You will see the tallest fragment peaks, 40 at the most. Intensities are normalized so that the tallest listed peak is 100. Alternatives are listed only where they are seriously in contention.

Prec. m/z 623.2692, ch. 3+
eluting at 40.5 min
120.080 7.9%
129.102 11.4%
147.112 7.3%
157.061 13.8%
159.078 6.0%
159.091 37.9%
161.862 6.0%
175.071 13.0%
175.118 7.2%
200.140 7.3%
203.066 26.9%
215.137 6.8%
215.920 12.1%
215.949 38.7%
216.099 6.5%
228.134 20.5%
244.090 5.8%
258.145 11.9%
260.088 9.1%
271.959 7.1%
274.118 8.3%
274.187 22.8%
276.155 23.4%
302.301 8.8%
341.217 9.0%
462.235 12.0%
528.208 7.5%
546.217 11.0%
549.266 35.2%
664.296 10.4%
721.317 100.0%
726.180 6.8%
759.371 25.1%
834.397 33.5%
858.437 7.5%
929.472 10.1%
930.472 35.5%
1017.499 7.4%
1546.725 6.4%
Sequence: SDGSQAASSNELGDSWEK (0.99)
Chemical formula: C75H114N22O34 | Precursor error: -0.5 ppm | Intensity explained: 58% | Cleavages seen: 10 of 17 | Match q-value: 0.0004 | Source protein: Mucin-2 (Fcgbpl1, E9PVG8) | Protein positions: 986-1003 | Species: Mus musculus | Observed mass: 1866.786 Da | Residues whose order the peaks leave open: S1-D2, S4-A6, A7-E11
Assignments: 147.112 (y1), 276.155 (y2), 462.235 (y3), 549.266 (y4), 664.296 (y5), 721.317 (y6), 834.397 (y7), 203.066 (b2), 260.088 (b3), 546.217 (b6), 129.102 (y1-H2O), 258.145 (y2-H2O), 528.208 (b6-H2O), 175.071 (a2), 159.078 (internal AS), 216.099 (internal SQ), 274.118 (internal SW), 159.091 (imm W)

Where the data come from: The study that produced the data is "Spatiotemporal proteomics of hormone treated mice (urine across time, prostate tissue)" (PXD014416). The sample was obtained from Mus musculus. Proteolysis was carried out with trypsin. Tandem mass spectra were obtained on Q Exactive by means of HCD fragmentation.